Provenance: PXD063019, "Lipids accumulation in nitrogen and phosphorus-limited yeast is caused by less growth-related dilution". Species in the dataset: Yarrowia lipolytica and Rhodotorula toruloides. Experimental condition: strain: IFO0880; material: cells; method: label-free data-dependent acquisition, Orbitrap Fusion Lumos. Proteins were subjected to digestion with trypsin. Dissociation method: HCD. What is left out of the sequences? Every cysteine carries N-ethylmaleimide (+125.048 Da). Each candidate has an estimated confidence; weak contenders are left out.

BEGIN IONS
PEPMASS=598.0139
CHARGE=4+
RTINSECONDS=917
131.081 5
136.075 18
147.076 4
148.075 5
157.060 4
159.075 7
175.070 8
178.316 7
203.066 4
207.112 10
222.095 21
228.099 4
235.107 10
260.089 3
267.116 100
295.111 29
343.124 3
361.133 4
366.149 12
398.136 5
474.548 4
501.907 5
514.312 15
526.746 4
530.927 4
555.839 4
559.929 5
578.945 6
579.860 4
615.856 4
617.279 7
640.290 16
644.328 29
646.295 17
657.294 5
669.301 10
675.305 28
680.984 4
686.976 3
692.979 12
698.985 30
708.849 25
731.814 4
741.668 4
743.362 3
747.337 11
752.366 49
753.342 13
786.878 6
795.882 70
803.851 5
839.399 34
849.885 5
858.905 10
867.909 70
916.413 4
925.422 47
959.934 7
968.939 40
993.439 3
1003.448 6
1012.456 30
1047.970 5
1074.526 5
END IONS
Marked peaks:
514.31,y4
1074.53,y10
644.33,y12^2
708.85,y13^2
752.37,y14^2
501.91,y14^3
795.88,y15^2
530.93,y15^3
839.40,y16^2
559.93,y16^3
867.91,y17^2
578.95,y17^3
925.42,y18^2
617.28,y18^3
968.94,y19^2
646.30,y19^3
1012.46,y20^2
675.31,y20^3
1047.97,y21^2
698.99,y21^3
753.34,y22^3
295.11,b2
366.15,b3
743.36,y14-H2O^2
786.88,y15-H2O^2
858.91,y17-H2O^2
916.41,y18-H2O^2
959.93,y19-H2O^2
1003.45,y20-H2O^2
267.12,a2
147.08,int(SS-CO)
157.06,int(SS-H2O)
175.07,int(SS)
203.07,int(SD)
207.11,int(YA-CO)
235.11,int(YA)
260.09,int(SDG)
136.08,imm Y
Sequence: MYASSDGSSSEGRPSSSSDNRPK
Match confidence: high
Precursor error: +0.7 ppm; Explained intensity: 83%; Bond coverage: 13 of 22; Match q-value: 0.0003; Measured neutral mass: 2388.026 Da